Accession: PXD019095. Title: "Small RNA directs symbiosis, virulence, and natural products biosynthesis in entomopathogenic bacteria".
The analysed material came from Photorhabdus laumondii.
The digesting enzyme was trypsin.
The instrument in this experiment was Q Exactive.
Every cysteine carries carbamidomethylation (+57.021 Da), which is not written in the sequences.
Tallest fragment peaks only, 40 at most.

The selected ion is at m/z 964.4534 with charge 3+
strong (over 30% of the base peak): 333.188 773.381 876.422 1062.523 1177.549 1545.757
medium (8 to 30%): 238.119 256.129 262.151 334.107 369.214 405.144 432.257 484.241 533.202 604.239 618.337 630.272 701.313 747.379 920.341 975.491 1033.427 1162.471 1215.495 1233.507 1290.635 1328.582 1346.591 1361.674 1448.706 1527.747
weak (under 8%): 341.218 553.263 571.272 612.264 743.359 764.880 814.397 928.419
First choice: SDMAQAGGSDIEALPSALDSVEEWVASR (very high)
Theoretical neutral mass: 2890.3291 Da
Intensity explained: 91%
Cleavages seen: 21 of 27
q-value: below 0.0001
Source protein: Alanine--tRNA ligase (alaS, Q7N7A5)
Residues the ladder does not order: S1-M3, G7-D10, S27-R28
Explained peaks: 238.119: int(PSA-18), 256.129: int(PSA), 262.151: y2, 333.188: y3, 334.107: b3, 369.214: int(ALPS), 405.144: b4, 432.257: y4, 484.241: int(PSALD), 533.202: b5, 571.272: int(PSALDS), 604.239: b6, 618.337: y5, 747.379: y6, 773.381: y14^2+, 876.422: y7, 920.341: b10, 975.491: y8, 1033.427: b11, 1062.523: y9, 1162.471: b12, 1177.549: y10, 1215.495: b13-18, 1233.507: b13, 1290.635: y11, 1328.582: b14-18, 1346.591: b14, 1361.674: y12, 1448.706: y13, 1527.747: y14-18, 1545.757: y14